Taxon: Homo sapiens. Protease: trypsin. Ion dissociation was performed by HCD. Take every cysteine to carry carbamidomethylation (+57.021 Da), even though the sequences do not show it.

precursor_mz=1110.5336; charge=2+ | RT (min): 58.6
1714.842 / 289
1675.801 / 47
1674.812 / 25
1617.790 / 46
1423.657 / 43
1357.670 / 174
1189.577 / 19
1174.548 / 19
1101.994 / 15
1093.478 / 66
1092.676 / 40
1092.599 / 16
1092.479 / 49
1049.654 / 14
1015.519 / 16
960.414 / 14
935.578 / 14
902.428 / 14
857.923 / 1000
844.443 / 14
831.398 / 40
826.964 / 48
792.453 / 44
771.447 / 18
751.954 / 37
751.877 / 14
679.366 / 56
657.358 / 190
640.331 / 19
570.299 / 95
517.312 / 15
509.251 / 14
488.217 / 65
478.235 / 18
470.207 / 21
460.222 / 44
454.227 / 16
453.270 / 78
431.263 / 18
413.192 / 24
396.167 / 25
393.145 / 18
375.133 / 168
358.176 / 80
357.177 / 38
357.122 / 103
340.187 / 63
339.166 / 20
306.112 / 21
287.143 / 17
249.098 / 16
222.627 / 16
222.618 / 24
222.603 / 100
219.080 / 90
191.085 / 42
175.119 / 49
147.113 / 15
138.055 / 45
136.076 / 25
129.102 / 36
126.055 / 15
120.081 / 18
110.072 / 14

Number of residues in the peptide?
Number of residues: 23.

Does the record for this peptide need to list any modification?
No modifications to list.

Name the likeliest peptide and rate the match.
1. SMSSIPPYPASSLASSSPPGSGR | 99%

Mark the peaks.
175.119 (y_1+), 570.299 (y_6+), 831.398 (y_9+), 902.428 (y_10+), 1015.519 (y_11+), 1189.577 (y_13+), 1357.670 (y_15+), 1617.790 (y_17+), 1714.842 (y_18+), 857.923 (y_18++), 219.080 (b_2+), 306.112 (b_3+), 393.145 (b_4+), 375.133 (b_4-H2O+), 488.217 (b_5-H2O+), 191.085 (a_2+), 339.166 (int SPPG), 358.176 (int PPY), 136.076 (imm Y)

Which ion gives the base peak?
Ion y_18++ is the peak at m/z 857.923: the last 18 residues (PPYPASSLASSSPPGSGR), charge 2+.

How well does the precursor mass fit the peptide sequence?
Calculated m/z: 1110.5337; error: -0.1 ppm.